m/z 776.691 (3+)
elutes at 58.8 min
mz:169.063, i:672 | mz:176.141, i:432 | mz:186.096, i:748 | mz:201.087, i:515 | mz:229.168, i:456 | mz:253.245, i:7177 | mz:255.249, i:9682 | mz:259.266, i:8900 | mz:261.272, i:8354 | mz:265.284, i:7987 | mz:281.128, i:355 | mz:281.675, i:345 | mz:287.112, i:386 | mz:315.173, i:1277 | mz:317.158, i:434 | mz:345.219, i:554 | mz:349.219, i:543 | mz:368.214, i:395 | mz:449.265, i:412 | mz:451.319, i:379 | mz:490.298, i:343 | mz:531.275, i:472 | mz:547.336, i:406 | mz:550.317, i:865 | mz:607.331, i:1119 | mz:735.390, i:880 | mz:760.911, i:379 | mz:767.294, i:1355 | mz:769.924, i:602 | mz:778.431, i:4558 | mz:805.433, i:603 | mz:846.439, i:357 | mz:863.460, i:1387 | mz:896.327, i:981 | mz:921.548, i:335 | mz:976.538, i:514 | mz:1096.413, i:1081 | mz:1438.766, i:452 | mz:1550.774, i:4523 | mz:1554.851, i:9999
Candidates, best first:
1. (tmtpro)-SGTGQQLGQAAEESNC(cam)C(cam)AR 90%
Modified residues: a TMTpro tag on the N-terminus, carbamidomethylation on C16 and carbamidomethylation on C17; Monoisotopic mass: 2327.0555 Da; Matched intensity: 11%; Bonds covered: 9 of 18; From protein: Phospholipid scramblase (Plscr3, G3GY88); Position in protein: 110-128; Organism: Cricetulus griseus
Marked peaks:
- 767.294: y6
- 896.327: y7
- 1096.413: y9
- 449.265: b2
- 550.317: b3
- 607.331: b4
- 735.390: b5
- 863.460: b6
- 976.538: b7
- 846.439: b6-17

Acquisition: Species: Cricetulus griseus. The peptides come from proteins digested with trypsin. These spectra were measured on timsTOF Pro.